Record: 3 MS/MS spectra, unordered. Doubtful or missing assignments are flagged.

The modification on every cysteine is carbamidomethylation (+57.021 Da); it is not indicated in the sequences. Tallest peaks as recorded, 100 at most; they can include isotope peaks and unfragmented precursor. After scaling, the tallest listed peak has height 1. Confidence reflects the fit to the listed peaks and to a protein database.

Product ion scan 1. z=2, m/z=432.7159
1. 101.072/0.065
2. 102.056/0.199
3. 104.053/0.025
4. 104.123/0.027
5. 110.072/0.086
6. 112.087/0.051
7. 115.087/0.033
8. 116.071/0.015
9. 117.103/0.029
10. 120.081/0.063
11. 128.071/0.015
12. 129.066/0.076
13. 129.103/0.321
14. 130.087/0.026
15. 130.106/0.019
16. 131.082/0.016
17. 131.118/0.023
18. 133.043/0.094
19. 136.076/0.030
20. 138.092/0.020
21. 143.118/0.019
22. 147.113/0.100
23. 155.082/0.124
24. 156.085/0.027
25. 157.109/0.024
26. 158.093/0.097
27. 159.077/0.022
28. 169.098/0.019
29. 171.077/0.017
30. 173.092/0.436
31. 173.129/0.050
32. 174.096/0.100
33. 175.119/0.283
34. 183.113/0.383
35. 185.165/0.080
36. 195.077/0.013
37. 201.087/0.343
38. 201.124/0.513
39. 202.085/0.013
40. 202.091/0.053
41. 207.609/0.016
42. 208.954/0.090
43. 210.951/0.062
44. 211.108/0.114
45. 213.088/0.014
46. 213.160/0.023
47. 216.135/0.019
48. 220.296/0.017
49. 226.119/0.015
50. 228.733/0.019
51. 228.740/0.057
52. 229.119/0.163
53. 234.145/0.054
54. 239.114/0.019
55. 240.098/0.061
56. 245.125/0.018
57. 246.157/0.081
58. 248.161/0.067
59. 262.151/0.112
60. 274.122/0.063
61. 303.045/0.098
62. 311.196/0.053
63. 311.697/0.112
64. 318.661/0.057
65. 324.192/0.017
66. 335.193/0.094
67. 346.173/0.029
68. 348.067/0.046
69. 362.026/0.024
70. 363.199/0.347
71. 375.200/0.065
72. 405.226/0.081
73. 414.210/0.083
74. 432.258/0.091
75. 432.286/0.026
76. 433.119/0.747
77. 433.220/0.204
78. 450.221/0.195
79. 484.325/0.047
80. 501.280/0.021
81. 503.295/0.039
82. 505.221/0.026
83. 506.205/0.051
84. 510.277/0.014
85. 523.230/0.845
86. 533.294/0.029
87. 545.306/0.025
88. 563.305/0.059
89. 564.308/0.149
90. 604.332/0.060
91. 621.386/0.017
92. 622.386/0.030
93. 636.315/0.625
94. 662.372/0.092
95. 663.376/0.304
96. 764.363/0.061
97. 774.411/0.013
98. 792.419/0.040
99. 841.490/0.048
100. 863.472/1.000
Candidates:
* EVICTSR 85%
Precursor error: +0.2 ppm
Share of listed intensity explained: 33%
Marked peaks: 175.119 [y1] | 262.151 [y2] | 363.199 [y3] | 523.230 [y4] | 636.315 [y5] | 318.661 [y5(2+)] | 229.119 [b2] | 157.109 [y1-H2O] | 158.093 [y1-NH3] | 245.125 [y2-NH3] | 346.173 [y3-NH3] | 505.221 [y4-H2O] | 506.205 [y4-NH3] | 211.108 [b2-H2O] | 324.192 [b3-H2O] | 102.056 [a1] | 201.124 [a2] | 112.087 [R-NH3 immonium] | 133.043 [C(cam) immonium]

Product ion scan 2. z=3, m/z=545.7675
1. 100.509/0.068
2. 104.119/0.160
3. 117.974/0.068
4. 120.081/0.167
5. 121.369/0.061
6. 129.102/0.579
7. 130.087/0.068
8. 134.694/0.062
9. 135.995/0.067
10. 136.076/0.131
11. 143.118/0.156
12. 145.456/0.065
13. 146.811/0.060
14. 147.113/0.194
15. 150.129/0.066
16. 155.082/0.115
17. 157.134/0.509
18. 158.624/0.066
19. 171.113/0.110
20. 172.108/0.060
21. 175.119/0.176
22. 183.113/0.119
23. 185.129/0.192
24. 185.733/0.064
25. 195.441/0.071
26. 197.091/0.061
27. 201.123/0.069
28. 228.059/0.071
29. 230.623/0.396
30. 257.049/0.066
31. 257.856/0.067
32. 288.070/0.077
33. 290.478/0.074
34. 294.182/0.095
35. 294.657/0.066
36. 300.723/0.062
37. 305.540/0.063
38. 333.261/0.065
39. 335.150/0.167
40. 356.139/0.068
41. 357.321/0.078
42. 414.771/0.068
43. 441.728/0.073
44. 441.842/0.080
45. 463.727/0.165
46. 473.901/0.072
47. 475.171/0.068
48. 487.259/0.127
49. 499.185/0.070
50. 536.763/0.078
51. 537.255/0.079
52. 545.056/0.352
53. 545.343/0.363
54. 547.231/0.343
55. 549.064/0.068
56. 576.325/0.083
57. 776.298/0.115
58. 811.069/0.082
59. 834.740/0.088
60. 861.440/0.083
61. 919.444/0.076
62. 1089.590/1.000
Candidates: unidentified

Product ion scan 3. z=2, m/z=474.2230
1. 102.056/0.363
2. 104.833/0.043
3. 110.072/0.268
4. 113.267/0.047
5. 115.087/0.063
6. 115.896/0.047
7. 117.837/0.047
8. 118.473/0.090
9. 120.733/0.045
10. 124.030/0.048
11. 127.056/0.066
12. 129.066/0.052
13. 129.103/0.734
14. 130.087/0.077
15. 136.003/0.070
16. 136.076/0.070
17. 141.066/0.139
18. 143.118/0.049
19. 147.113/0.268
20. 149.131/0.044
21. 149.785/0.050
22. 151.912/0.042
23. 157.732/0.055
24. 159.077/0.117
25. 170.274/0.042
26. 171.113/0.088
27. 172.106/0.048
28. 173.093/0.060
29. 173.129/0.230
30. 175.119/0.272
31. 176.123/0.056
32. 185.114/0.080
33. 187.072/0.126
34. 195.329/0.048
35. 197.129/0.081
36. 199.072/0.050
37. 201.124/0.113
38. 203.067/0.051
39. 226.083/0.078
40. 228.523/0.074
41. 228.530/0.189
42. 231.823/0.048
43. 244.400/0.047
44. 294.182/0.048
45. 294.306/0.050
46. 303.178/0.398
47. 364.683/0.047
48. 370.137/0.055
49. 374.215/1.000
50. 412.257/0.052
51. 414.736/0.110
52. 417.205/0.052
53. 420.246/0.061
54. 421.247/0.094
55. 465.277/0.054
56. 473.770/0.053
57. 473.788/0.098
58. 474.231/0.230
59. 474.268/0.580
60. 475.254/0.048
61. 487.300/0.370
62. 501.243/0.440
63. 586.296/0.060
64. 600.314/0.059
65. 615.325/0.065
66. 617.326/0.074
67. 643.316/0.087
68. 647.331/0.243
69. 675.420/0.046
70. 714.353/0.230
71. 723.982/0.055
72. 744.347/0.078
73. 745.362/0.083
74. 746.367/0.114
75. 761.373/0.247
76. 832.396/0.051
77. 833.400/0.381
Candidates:
* GENCIAAGR 95%
Precursor error: +2.5 ppm
Share of listed intensity explained: 31%
Marked peaks: 175.119 [y1] | 303.178 [y3] | 374.215 [y4] | 487.300 [y5] | 647.331 [y6] | 761.373 [y7] | 187.072 [b2] | 744.347 [y7-NH3] | 159.077 [a2] | 102.056 [E immonium] | 176.123 [y1+i]

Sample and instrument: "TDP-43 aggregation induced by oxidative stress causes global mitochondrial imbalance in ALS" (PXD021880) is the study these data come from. Source species: Mus musculus. The proteins had been digested by trypsin. Acquisition instrument: Q Exactive HF. Where isotope peaks gave a fragment's charge, it was converted to its singly charged m/z.